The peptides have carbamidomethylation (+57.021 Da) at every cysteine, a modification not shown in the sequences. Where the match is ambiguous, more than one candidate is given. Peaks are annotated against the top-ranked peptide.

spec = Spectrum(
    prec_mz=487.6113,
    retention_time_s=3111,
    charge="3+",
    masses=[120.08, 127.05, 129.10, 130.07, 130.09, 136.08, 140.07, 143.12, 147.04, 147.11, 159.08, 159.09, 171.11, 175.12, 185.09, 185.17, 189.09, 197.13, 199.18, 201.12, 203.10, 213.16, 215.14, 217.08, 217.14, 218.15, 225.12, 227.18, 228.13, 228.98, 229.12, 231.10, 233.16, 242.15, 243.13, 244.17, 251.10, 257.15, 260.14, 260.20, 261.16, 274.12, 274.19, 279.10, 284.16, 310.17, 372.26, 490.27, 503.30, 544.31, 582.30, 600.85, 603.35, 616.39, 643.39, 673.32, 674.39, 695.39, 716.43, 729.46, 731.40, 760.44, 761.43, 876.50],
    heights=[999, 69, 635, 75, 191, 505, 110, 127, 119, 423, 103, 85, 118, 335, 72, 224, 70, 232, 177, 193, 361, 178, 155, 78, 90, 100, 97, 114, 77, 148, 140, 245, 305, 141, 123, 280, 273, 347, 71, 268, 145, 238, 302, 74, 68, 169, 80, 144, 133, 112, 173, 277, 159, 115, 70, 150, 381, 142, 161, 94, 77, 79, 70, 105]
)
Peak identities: y1 +K at 147.11 | y2 +P at 244.17 | y3 +K at 372.26 | y4 +M at 503.30 | y5 +L at 616.39 | y6 +L at 729.46 | y7 +M[+15.9949] at 876.50 | b2 +TE at 231.10 | y1-H2O at 129.10 | y1-NH3 at 130.09 | a2 at 203.10
Best candidate: TEILQM[+15.9949]LLMKPK
Confidence: 99%
Mods: oxidation on M6
Formula: C65H117N15O18S2
Mass error: -1.5 ppm
Matched intensity: 22%
Cleavages seen: 8 of 11
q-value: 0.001
Measured neutral mass: 1459.812 Da
Stretches of unproven order: T1-E2, I3-Q5

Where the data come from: Sample conditions: organism: Metallosphaera javensis and Candidatus Micrarchaeota ARM-1; material: whole cells; treatment: co-culture with symbiont ARM-1. The protein sample was treated with trypsin for digestion. Run on Orbitrap Exploris 480, fragmented with HCD.